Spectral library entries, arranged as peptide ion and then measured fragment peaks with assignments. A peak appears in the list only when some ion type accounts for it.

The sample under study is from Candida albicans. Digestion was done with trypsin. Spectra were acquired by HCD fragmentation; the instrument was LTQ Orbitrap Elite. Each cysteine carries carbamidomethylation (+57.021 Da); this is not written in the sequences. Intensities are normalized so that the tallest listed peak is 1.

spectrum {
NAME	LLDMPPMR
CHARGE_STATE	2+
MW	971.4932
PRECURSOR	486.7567
m=104.054 h=0.13 Imm-M; m=112.088 h=0.03 Imm-R-NH3; m=158.093 h=0.03 y1-NH3; m=175.120 h=0.27 y1; m=199.182 h=1.00 a2; m=201.107 h=0.05 int MP-CO;
m=201.125 h=0.16 int LD-CO; m=219.081 h=0.04 int DM-CO; m=227.177 h=0.28 b2; m=229.101 h=0.04 int MP; m=229.120 h=0.12 int LD; m=247.076 h=0.03 int DM;
m=250.638 h=0.05 y4^2; m=342.206 h=0.42 b3; m=386.189 h=0.09 y3-NH3; m=403.215 h=0.13 y3; m=482.259 h=0.03 y4-H2O; m=483.241 h=0.28 y4-NH3;
m=500.268 h=0.86 y4; m=614.278 h=0.03 y5-NH3; m=631.308 h=0.81 y5; m=746.336 h=0.74 y6; m=859.419 h=0.16 y7
}
Certainty: almost certain

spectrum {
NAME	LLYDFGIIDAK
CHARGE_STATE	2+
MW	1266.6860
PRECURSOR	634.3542
m=120.082 h=1.00 Imm-F; m=129.103 h=0.43 y1-H2O; m=130.087 h=0.16 y1-NH3; m=136.077 h=0.85 Imm-Y; m=147.114 h=0.31 y1; m=199.182 h=0.74 a2;
m=200.141 h=0.06 y2-H2O; m=201.125 h=0.28 y2-NH3; m=218.151 h=0.23 y2; m=227.177 h=0.28 b2; m=318.183 h=0.05 int FGI; m=320.126 h=0.09 int DFG;
m=333.179 h=0.13 y3; m=342.206 h=0.05 int IID; m=392.184 h=0.05 int LYD; m=433.213 h=0.07 int DFGI; m=446.263 h=0.16 y4; m=483.190 h=0.05 int YDFG;
m=616.374 h=0.09 y6; m=763.442 h=0.13 y7; m=878.467 h=0.14 y8; m=1041.533 h=0.17 y9
}
Certainty: almost certain

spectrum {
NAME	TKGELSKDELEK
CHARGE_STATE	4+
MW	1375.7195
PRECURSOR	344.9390
m=101.108 h=0.03 Imm-K; m=102.056 h=0.11 Imm-E; m=129.103 h=1.00 y1-H2O; m=130.087 h=0.19 y1-NH3; m=147.114 h=0.17 y1; m=212.141 h=0.04 b2-H2O;
m=213.125 h=0.01 b2-NH3; m=230.151 h=0.06 b2; m=258.146 h=0.21 y2-H2O; m=269.162 h=0.03 b3-H2O; m=276.157 h=0.09 y2; m=287.173 h=0.06 b3;
m=297.159 h=0.01 int KGE-H2O; m=313.153 h=0.03 int SKD-H2O; m=315.168 h=0.03 int KGE; m=331.163 h=0.03 int SKD; m=358.163 h=0.03 int DEL; m=372.696 h=0.02 y6-NH3^2;
m=388.222 h=0.02 a4; m=389.243 h=0.04 y3; m=398.206 h=0.03 b4-H2O; m=415.719 h=0.01 y7-H2O^2; m=416.216 h=0.07 b4; m=424.724 h=0.06 y7^2;
m=444.251 h=0.01 int LSKD; m=460.204 h=0.02 int SKDE; m=481.264 h=0.01 y8^2; m=500.275 h=0.04 y4-H2O; m=518.284 h=0.03 y4; m=615.297 h=0.02 y5-H2O;
m=633.312 h=0.13 y5; m=761.408 h=0.02 y6; m=848.441 h=0.02 y7
}
Certainty: almost certain